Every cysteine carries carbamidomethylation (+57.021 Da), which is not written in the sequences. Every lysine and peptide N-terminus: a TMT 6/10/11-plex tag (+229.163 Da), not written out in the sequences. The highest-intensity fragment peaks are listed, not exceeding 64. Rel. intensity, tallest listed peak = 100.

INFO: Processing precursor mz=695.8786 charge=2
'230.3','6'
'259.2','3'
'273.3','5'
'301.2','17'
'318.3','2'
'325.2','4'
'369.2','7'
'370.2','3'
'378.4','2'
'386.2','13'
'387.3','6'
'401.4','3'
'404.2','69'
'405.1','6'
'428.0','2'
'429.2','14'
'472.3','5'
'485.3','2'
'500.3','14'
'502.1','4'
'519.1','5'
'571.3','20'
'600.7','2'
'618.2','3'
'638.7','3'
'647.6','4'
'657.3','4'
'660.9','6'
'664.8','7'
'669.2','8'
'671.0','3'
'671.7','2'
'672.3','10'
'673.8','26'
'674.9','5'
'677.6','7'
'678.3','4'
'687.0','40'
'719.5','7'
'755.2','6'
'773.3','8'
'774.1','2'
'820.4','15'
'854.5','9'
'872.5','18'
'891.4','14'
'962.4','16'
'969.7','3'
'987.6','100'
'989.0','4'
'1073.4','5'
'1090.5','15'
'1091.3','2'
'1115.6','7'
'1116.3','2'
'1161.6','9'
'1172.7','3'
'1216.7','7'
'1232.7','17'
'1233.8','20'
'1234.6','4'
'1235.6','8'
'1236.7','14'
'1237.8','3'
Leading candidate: AQAATTVDQTR [99%]
Modifications: only the fixed ones
Molecular formula: C54[13C]4H100N17[15N]O21
Calculated monoisotopic mass: 1389.7415 Da
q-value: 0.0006
Taxon: Paratrimastix pyriformis
Annotated peaks:
y3 +QTR 404.2
y4 +D 519.1
y5 +V 618.2
y6 +T 719.5
y7 +T 820.4
y8 +A 891.4
y9 +A 962.4
y10 +Q 1090.5
b1 +A 301.2
b2 +Q 429.2
b3 +A 500.3
b4 +A 571.3
b5 +T 672.3
b6 +T 773.3
b7 +V 872.5
b8 +D 987.6
b9 +Q 1115.6
b10 +T 1216.7
y2-NH3 259.2
y3-H2O 386.2
b7-H2O 854.5
a1 273.3
a2 401.4
a3 472.3
p-H2O^2+ 687.0
y3 isotope 405.1

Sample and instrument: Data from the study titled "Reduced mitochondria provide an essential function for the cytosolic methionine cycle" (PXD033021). The sample derives from Paratrimastix pyriformis. The sample: material: cells; tmt channels: differential centrifugation subcellular fractions (LOPIT). Peptides were generated by digestion with trypsin. Fragmentation: CID; instrument: Orbitrap Fusion. Low-resolution MS/MS; allow 0.5 m/z on fragment masses.